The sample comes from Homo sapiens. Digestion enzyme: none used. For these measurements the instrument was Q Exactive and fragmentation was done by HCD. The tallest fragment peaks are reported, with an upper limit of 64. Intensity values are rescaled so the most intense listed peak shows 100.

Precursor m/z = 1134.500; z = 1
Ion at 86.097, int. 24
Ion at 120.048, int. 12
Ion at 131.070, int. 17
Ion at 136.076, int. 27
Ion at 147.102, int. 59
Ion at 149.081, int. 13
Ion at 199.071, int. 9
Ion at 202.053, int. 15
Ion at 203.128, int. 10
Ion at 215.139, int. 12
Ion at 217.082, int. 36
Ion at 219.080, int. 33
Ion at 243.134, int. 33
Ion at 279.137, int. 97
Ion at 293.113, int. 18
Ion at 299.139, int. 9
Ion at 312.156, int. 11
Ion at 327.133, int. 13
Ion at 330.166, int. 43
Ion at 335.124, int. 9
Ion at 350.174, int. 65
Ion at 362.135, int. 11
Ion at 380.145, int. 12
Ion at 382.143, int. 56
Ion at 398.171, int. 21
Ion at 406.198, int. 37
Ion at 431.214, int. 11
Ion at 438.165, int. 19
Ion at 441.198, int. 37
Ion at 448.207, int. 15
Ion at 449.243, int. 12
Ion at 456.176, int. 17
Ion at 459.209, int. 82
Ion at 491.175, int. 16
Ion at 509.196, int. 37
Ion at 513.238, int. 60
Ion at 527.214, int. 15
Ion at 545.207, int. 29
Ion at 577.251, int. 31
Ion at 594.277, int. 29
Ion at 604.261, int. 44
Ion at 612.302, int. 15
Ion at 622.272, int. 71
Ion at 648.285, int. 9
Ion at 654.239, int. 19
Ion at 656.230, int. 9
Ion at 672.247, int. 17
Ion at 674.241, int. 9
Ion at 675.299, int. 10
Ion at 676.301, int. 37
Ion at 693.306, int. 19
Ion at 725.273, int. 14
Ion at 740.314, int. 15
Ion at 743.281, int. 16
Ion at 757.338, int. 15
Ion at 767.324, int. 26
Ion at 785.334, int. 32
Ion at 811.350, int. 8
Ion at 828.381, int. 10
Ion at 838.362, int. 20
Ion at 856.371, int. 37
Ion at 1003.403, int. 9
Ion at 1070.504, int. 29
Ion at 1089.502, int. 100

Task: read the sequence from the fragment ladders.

For the precursor at m/z 1134.500 in charge state 1+, the neutral mass is 1133.493 Da.

y series read C-terminus first; origin at water plus a proton (19.018):
y2 279.137: +260.119 = tentatively L/I + M(+15.99), or P + Y, order unknown
y3 350.174: +71.037 = A
y4 513.238: +163.064 = Y
y5 676.301: +163.063 = Y
Spacing between the final y ion and MH+: 458.20 = a stretch that the mass alone does not identify

Reading from the N-terminal end, the b series starts at a proton (1.007):
b2 217.082: +216.075 = tentatively C + L/I, or D + T, or E + S, order unknown
b3 330.166: +113.084 = L/I
b4 459.209: +129.043 = E
b5 622.272: +163.063 = Y
b6 785.334: +163.062 = Y
b7 856.371: +71.037 = A
b8 1003.403: +147.032 = M(+15.99)
What is left from the last b ion to MH+ less water: 113.09 = L/I

Result: <gap 216.075>LEYYAM[Oxidation]L, incomplete where a mass is shown. Mass does not tell L from I, so L stands for either.

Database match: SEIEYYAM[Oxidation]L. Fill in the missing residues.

The gap of 216.075 is SE, calculated 216.075.
Calculated mass 1133.495 Da; observed 1133.493 Da.

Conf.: 0.99
Matched peaks:
- y2 +M[Oxidation]L, 279.137
- y3 +A, 350.174
- y4 +Y, 513.238
- y5 +Y, 676.301
- b2 +SE, 217.082
- b3 +I, 330.166
- b4 +E, 459.209
- b5 +Y, 622.272
- b6 +Y, 785.334
- b7 +A, 856.371
- b8 +M[Oxidation], 1003.403
- y2-CH4SO, 215.139
- y4-CH4SO, 449.243
- y5-CH4SO, 612.302
- b4-H2O, 441.198
- b5-H2O, 604.261
- b6-H2O, 767.324
- b7-H2O, 838.362
- a4, 431.214
- a5, 594.277
- a6, 757.338
- a7, 828.381
- precursor-CH4SO, 1070.504
- int AM[Oxidation], 219.080
- int EI, 243.134
- int EY, 293.113
- int YY-CO, 299.139
- int YY, 327.133
- int YAM[Oxidation], 382.143
- int YYA, 398.171
- int IEY, 406.198
- int EYY-H2O, 438.165
- int EYY, 456.176
- int EYYA, 527.214
- int YYAM[Oxidation], 545.207
- imm(L/I), 86.097
- imm(Y), 136.076